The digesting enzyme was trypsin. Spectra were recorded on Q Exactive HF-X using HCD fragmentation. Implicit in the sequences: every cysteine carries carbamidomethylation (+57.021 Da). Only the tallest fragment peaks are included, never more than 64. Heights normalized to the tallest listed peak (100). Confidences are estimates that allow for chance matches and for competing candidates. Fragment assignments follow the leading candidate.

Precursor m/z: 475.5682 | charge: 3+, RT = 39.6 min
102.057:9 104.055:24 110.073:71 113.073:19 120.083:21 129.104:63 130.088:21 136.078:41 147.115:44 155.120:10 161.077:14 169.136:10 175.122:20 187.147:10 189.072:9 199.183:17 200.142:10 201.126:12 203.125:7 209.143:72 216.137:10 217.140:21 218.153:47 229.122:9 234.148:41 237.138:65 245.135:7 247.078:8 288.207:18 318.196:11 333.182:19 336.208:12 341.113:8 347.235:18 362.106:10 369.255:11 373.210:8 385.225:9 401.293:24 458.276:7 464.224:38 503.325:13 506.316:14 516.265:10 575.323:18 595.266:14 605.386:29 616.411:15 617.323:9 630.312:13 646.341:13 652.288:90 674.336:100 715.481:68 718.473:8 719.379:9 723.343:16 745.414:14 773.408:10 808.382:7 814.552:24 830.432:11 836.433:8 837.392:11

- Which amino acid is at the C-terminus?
  K, lysine.

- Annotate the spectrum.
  {"147.115": "y1 +K", "218.153": "y2 +A", "333.182": "y3 +D", "464.224": "y4 +M", "595.266": "y5 +M", "652.288": "y6 +G", "808.382": "y8 +GV", "385.225": "b3 +LRD", "516.265": "b4 +M", "674.336": "b6 +TG", "773.408": "b7 +V", "830.432": "b8 +G", "129.104": "y1-18", "130.088": "y1-17", "200.142": "y2-18", "201.126": "y2-17", "646.341": "a6", "745.414": "a7", "104.055": "immonium M"}

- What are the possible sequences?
  - LRDMTGVGMMDAK (0.99)
Likely also present: HVVLGVLSK [z=2] - y2 234.148, b2 237.138, b3 336.208, y3 347.235, y5 503.325, b5 506.316, b6 605.386, y6 616.411, y7 715.481, b7 718.473, y8 814.552